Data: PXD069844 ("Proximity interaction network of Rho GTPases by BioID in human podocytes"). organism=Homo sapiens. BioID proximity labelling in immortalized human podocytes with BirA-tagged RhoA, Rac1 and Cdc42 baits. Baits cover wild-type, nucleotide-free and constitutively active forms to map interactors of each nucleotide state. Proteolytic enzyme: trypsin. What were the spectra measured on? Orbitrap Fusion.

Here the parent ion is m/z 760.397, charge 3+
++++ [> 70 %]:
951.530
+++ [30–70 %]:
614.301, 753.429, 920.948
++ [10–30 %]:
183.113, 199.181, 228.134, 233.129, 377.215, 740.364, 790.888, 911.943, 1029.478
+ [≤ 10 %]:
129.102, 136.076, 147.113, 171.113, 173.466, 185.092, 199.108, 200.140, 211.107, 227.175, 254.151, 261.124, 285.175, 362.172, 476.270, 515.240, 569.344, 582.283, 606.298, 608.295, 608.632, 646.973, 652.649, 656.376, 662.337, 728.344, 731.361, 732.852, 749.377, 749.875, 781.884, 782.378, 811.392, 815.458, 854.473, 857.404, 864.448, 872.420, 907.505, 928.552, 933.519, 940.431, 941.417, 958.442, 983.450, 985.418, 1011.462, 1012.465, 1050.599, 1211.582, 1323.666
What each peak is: 951.530 is y9, 753.429 is y7, 377.215 is y7(2+), 228.134 is y4-NH3(2+), 199.181 is a2, 1029.478 is b9, 933.519 is y9-H2O, 958.442 is b8, 199.108 is internal PT, 569.344 is y5, 227.175 is b2, 171.113 is internal AV, 1211.582 is b11-H2O, 582.283 is b5-NH3, 728.344 is b6, 854.473 is y8, 656.376 is y6, 476.270 is y9(2+), 185.092 is internal PS, 285.175 is y5(2+), 940.431 is b8-H2O, 811.392 is b7-H2O, 941.417 is b8-NH3, 1012.465 is b9-H2O+i, 1050.599 is y10, 1011.462 is b9-H2O
Best match: LLEENETEAVTVPTPSPTPVR, probability 99%
Elemental formula: C99H163N25O36
Calculated mass: 2278.1693 Da
Share of listed intensity explained: 52%
Species: Homo sapiens
Neutral mass: 2278.169 Da
Residues the ladder does not order: E3-E6, T7-E8, V10-T11, P17-R21